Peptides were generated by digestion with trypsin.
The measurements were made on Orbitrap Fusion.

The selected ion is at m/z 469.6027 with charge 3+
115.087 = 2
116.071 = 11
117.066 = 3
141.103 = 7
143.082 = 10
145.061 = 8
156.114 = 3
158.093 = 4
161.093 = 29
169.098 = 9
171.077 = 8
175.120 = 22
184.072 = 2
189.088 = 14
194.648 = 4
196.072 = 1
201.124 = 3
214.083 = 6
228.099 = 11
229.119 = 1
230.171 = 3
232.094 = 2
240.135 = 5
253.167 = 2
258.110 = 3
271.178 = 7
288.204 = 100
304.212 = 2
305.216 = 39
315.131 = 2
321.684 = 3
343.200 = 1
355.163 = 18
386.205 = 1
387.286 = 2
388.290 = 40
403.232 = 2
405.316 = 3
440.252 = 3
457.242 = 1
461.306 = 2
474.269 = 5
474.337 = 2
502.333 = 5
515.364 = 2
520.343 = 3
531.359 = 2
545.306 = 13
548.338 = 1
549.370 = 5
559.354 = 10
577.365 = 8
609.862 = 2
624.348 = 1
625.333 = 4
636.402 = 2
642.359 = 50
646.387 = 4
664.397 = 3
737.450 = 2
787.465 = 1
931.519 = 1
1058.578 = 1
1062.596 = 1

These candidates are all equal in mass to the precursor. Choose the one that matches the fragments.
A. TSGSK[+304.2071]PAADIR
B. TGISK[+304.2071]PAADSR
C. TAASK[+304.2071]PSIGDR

(A)
Matches (b and y ions) = 9 for A, 1 for B and 2 for C.

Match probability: 0.99
Ions assigned: 115.09 [int(AA-CO)], 117.07 [int(SG-CO)], 141.10 [int(PA-CO)], 143.08 [int(AA)], 145.06 [int(SG)], 158.09 [y(1)-NH3], 161.09 [a(2)], 169.10 [int(PA)], 171.08 [b(2)-H2O], 175.12 [y(1)], 189.09 [b(2)], 201.12 [int(DI-CO)], 214.08 [int(SGS-H2O)], 228.10 [b(3)-H2O], 229.12 [int(DI)], 232.09 [int(SGS)], 240.14 [int(PAA)], 258.11 [int(AAD)], 271.18 [y(2)-NH3], 288.20 [y(2)], 305.22 [cleaved tag], 315.13 [b(4)-H2O], 321.68 [y(6)(2+)], 355.16 [int(PAAD)], 386.21 [y(3)-NH3], 403.23 [y(3)], 457.24 [y(4)-NH3], 474.27 [y(4)], 502.33 [int(SK[+304.2071]-H2O)], 520.34 [int(SK[+304.2071])], 545.31 [y(5)], 559.35 [int(GSK[+304.2071]-H2O)], 577.37 [int(GSK[+304.2071])], 609.86 [y(9)(2+)], 624.35 [y(6)-H2O], 625.33 [y(6)-NH3], 642.36 [y(6)], 664.40 [int(SGSK[+304.2071])]